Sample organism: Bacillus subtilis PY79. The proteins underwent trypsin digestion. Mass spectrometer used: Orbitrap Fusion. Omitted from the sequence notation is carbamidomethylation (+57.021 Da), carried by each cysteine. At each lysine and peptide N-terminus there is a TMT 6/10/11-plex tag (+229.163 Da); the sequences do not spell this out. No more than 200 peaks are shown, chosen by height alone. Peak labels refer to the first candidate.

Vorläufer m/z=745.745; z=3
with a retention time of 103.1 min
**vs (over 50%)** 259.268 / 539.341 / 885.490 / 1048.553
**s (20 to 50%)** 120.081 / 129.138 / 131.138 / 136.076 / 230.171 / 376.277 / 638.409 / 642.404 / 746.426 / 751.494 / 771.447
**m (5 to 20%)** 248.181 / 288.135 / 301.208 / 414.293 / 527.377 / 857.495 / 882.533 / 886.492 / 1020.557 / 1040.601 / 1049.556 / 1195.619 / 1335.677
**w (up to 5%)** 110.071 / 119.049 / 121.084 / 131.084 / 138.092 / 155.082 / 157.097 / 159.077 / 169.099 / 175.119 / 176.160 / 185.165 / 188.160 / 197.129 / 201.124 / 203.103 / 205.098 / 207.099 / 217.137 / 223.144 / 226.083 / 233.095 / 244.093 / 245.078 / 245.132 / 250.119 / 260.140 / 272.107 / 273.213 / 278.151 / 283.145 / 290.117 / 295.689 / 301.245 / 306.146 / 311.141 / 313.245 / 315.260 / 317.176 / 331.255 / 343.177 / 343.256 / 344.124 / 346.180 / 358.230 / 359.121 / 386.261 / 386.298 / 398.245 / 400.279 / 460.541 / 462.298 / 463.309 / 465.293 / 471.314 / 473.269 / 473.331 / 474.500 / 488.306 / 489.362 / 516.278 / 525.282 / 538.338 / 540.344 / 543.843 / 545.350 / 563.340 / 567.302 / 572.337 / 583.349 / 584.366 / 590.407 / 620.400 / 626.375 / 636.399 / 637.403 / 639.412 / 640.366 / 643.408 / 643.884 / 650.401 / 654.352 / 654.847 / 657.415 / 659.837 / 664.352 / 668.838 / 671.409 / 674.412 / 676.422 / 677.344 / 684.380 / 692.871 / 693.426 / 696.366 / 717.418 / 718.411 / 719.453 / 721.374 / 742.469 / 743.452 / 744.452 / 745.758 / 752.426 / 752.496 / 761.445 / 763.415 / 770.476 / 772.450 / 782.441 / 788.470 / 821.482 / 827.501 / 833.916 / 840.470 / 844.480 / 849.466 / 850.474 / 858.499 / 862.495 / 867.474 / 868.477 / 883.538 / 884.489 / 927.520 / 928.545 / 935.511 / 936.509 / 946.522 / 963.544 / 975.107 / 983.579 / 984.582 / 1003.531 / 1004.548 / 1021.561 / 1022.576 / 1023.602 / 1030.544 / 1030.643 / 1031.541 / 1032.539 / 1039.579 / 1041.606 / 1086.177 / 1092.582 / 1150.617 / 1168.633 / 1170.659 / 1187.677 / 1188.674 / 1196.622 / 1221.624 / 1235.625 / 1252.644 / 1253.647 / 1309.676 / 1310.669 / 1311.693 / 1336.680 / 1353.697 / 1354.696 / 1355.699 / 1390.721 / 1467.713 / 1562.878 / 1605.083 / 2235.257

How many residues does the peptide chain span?
15 residues.

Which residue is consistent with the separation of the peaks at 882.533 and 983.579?
Spacing 101.046 -> threonine (T), residue mass 101.048.

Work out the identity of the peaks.
mz,ion
376.277,y1 +K
539.341,y2 +Y
638.409,y3 +V
751.494,y4 +L
882.533,y5 +M
983.579,y6 +T
1040.601,y7 +G
1187.677,y8 +F
301.208,b1 +A
414.293,b2 +L
527.377,b3 +L
642.404,b4 +D
771.447,b5 +E
885.490,b6 +N
1048.553,b7 +Y
1195.619,b8 +F
1252.644,b9 +G
1353.697,b10 +T
620.400,y3-H2O
867.474,b6-H2O
1030.544,b7-H2O
1235.625,b9-NH3
1335.677,b10-H2O
1467.713,b11-NH3
273.213,a1
386.298,a2
743.452,a5
857.495,a6
1020.557,a7
159.077,internal GT
205.098,internal FG
217.137,internal ML-CO
226.083,internal EN-H2O
233.095,internal TM
244.093,internal EN
245.078,internal DE
245.132,internal ML
272.107,internal GTM-H2O
283.145,internal YF-CO
288.135,internal FGT-H2O
290.117,internal GTM
306.146,internal FGT
311.141,internal YF
346.180,internal TML
359.121,internal DEN
120.081,Imm-F
136.076,Imm-Y
230.171,whole tag
129.138,tag reporter
131.138,tag reporter
121.084,Imm-F iso1
540.344,y2 iso1
639.412,y3 iso1
643.408,b4 iso1
744.452,a5 iso1
752.496,y4 iso1
772.450,b5 iso1
858.499,a6 iso1
868.477,b6-H2O iso1
883.538,y5 iso1
886.492,b6 iso1
984.582,y6 iso1
1021.561,a7 iso1
1031.541,b7-H2O iso1
1032.539,b7-H2O iso2
1041.606,y7 iso1
1049.556,b7 iso1
1188.674,y8 iso1
1196.622,b8 iso1
1253.647,b9 iso1
1336.680,b10-H2O iso1
1354.696,b10 iso1
1355.699,b10 iso2

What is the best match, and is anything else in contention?
ALLDENYFGTMLVYK (99%)

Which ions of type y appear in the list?
y1, y2, y3, y4, y5, y6, y7 and y8.

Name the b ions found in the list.
b1, b2, b3, b4, b5, b6, b7, b8, b9 and b10.

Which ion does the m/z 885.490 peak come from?
At m/z 885.490 the ion is b6, which denotes the first 6 residues (ALLDEN), charge 1+.

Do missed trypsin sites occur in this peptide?
Missed cleavages: none.